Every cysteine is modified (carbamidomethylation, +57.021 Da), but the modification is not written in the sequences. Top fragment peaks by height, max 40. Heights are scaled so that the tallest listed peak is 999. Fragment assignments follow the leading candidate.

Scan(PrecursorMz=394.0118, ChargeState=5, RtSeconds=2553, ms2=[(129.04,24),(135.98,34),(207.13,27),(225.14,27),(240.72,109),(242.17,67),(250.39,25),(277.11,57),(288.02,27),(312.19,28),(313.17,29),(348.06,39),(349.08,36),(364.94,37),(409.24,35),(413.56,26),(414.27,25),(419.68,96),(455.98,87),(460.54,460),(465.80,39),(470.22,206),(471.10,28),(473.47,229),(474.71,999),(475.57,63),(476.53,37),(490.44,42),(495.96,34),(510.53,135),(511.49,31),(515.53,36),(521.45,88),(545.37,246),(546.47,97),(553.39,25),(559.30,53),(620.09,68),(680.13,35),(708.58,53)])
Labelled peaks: [(312.19, "y2"), (409.24, "y3"), (240.72, "y4^2"), (495.96, "y9^2"), (521.45, "y14^3"), (129.04, "b2"), (545.37, "b10^2"), (135.98, "Y immonium")]
Putative peptide: AGYLHSVFTIKPGDAPHR [99%]
Theoretical neutral mass: 1965.0221 Da; Precursor mass error: +0.3 ppm; Share of listed intensity explained: 16%; Backbone bonds with an ion: 7 of 17; Neutral mass: 1965.023 Da

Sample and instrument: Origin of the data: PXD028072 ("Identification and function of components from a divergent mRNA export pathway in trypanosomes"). The sample was prepared from Trypanosoma cruzi Dm28c. Experimental condition: strain: Dm28c; genotype: wild type. Cleavage enzyme: trypsin. Source instrument: LTQ Orbitrap XL ETD. Fragments were measured at unit resolution, so match them within 0.5 m/z.